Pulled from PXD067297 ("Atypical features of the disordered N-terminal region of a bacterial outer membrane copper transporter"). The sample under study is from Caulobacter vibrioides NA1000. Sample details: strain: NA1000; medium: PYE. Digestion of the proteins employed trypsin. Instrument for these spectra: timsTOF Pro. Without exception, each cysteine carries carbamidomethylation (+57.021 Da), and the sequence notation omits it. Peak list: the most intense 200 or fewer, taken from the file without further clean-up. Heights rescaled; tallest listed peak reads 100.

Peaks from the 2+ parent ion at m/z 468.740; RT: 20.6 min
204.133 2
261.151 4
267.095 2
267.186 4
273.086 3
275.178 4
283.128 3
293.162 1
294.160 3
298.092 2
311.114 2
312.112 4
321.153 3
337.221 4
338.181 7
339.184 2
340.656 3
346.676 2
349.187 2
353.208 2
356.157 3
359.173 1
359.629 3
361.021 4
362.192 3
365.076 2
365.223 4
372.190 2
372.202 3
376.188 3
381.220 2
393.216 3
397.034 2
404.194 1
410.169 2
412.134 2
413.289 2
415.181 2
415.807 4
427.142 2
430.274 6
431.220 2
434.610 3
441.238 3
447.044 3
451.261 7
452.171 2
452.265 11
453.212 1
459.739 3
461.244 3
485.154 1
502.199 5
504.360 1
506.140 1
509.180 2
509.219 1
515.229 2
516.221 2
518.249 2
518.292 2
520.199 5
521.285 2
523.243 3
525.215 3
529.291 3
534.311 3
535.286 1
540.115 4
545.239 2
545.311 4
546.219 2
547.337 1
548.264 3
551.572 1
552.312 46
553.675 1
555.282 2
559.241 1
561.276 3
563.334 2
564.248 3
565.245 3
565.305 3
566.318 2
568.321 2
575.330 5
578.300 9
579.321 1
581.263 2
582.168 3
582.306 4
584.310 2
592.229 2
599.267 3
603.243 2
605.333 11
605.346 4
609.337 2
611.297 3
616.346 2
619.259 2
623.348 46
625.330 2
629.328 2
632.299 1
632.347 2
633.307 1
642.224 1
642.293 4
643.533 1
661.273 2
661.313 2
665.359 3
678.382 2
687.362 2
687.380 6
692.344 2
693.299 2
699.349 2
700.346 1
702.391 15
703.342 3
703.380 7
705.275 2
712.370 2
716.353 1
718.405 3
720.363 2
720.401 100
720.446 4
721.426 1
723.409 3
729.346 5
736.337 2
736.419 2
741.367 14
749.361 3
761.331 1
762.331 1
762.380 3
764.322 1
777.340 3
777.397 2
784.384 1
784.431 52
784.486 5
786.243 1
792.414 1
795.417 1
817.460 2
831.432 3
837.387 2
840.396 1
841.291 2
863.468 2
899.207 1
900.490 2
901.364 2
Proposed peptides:
* SEPATLYR - almost certain
Modified residues: none
Share of listed intensity explained: 37%
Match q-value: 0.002
Organism: Caulobacter vibrioides
Observed mass: 935.465 Da
Cleavage: one end was not made by the enzyme
Fragment ions: 321.153 [y2-17], 338.181 [y2], 339.184 [y2 iso1], 451.261 [y3], 459.739 [prec-18(2+)], 535.286 [y4-17], 552.312 [y4], 605.333 [y5-18], 623.348 [y5], 702.391 [y6-18], 703.380 [y6-17], 720.401 [y6], 831.432 [y7-18]